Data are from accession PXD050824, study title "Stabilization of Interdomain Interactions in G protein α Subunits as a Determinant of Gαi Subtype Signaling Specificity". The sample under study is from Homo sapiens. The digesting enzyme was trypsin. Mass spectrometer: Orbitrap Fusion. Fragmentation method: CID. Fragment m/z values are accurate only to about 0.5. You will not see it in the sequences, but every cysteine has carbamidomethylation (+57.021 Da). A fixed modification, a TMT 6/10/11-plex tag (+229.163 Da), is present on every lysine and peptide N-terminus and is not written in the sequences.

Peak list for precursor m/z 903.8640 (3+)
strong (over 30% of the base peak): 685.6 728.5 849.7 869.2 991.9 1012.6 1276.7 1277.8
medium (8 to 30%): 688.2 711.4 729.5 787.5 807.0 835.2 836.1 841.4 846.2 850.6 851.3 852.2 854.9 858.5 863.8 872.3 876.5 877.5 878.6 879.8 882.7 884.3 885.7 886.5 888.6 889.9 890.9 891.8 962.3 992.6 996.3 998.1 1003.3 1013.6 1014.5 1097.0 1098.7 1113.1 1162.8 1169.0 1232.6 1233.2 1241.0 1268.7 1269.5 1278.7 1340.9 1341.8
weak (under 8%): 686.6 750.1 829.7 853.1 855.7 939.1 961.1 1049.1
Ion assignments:
* 688.2 = y6
* 787.5 = y7 +V
* 1012.6 = y9 +PQ
* 685.6 = y10++ +K
* 750.1 = y11++ +E
* 835.2 = y13++ +GI
* 878.6 = y14++ +S
* 991.9 = y16++ +IL
* 1049.1 = y17++ +D
* 1113.1 = y18++ +Q
* 1162.8 = y19++ +V
* 728.5 = b4
* 841.4 = b5 +I
* 1098.7 = b8 +LSG
* 1340.9 = b10 +IE
* 849.7 = b11++ +K
* 962.3 = b13++ +PQ
* 1169.0 = b17++
* 711.4 = b4-NH3
* 729.5 = b4 13C
* 1013.6 = y9 13C
Sequence: RVQDILSGIEKPQVSNIQAR
Confidence in the match: 99%
Alternative assignments: -
PTMs: only the fixed ones
Molecular formula: C112[13C]8H207N33[15N]2O35
Theoretical neutral mass: 2708.5703 Da
Share of listed intensity explained: 44%
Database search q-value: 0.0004
From protein: Fibronectin type III domain-containing protein 3B (FNDC3B, Q53EP0)
Protein positions: 271-290
Species: Homo sapiens
Neutral mass: 2708.570 Da
Residues the ladder does not order: P12-Q13, S15-I17, Q18-R20